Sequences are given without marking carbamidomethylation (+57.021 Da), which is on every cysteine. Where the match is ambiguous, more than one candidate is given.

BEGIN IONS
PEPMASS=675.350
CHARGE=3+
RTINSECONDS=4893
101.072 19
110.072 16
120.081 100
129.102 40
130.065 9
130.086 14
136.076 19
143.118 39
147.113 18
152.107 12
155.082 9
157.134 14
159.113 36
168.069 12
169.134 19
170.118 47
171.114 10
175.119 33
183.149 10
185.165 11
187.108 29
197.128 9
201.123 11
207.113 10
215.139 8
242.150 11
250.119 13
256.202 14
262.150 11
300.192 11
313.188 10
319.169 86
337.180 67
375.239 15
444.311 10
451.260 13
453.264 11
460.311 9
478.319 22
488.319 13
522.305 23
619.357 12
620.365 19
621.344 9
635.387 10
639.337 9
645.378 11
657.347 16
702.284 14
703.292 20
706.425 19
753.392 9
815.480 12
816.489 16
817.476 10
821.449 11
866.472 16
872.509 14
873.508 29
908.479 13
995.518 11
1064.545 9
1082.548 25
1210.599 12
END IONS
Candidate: SVIMGNVLQSSSDAIYLAR
Match probability: 90%
Other contenders: none close
Formula: C87H146N24O29S
Protein: 3-ketoacyl-CoA thiolase, mitochondrial (ACAA2, P42765)
Protein positions: 53-71
Protein's organism: Homo sapiens
Neutral mass: 2023.028 Da
Marked peaks:
101.072,imm. Q
136.076,imm. Y
159.113,a(2)
175.119,y(1)
187.108,b(2)
300.192,b(3)
522.305,y(4)
635.387,y(5)
706.425,y(6)
821.449,y(7)
908.479,y(8)
995.518,y(9)
1064.545,y(10)-H2O
1082.548,y(10)
1210.599,y(11)

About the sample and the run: The sample comes from Homo sapiens. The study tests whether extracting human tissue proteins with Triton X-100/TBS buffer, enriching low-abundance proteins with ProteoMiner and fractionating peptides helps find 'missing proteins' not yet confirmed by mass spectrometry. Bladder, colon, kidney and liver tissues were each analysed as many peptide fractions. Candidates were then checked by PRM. Sample conditions: material: liver tissue; method: LC-MS/MS, Q Exactive HF. Fragmentation method: HCD.